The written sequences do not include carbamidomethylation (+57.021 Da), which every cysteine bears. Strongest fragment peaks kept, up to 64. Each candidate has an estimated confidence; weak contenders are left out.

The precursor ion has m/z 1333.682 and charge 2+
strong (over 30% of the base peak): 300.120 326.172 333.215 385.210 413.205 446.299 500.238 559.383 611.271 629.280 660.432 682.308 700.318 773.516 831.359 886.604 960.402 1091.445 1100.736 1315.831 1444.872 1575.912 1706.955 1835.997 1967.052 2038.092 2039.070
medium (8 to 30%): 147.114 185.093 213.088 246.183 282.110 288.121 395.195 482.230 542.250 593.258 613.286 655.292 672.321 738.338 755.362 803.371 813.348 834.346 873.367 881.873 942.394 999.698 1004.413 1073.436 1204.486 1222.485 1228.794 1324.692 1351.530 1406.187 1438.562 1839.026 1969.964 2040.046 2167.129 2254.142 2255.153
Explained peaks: 700.318 is b7 | 660.432 is y6 | 960.402 is b9 | 300.120 is b3 | 1575.912 is y14 | 1444.872 is y13 | 1706.955 is y15 | 1315.831 is y12 | 773.516 is y7 | 413.205 is b4 | 1835.997 is y16 | 333.215 is y3 | 831.359 is b8 | 1091.445 is b10 | 886.604 is y8 | 446.299 is y4 | 1967.052 is y17 | 682.308 is b7-H2O | 611.271 is b6-H2O | 629.280 is b6 | 559.383 is y5 | 385.210 is a4 | 2038.092 is y18 | 1100.736 is y10 | 500.238 is b5 | 326.172 is int PDL | 213.088 is int PD | 1351.530 is b12 | 1222.485 is b11 | 813.348 is b8-H2O | 942.394 is b9-H2O | 1228.794 is y11 | 2255.153 is y20 iso1 | 613.286 is int PDLSEA | 395.195 is b4-H2O | 672.321 is a7 | 482.230 is b5-H2O | 1073.436 is b10-H2O | 2254.142 is y20 | 542.250 is int PDLSE | 2167.129 is y19 | 147.114 is y1 | 282.110 is b3-H2O | 185.093 is b2 | 246.183 is y2 | 288.121 is int SEA | 1438.562 is b13 | 1204.486 is b11-H2O
Shortlist:
#1 SPDLSEAMEMMESQTLLLTLLSVK (99%)
Elemental formula: C114H196N26O40S3
From protein: HAUS augmin-like complex subunit 8 (HAUS8, Q9BT25)
Residues: 139-162

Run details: Material from Homo sapiens was analysed. Digest: trypsin. These are HCD spectra.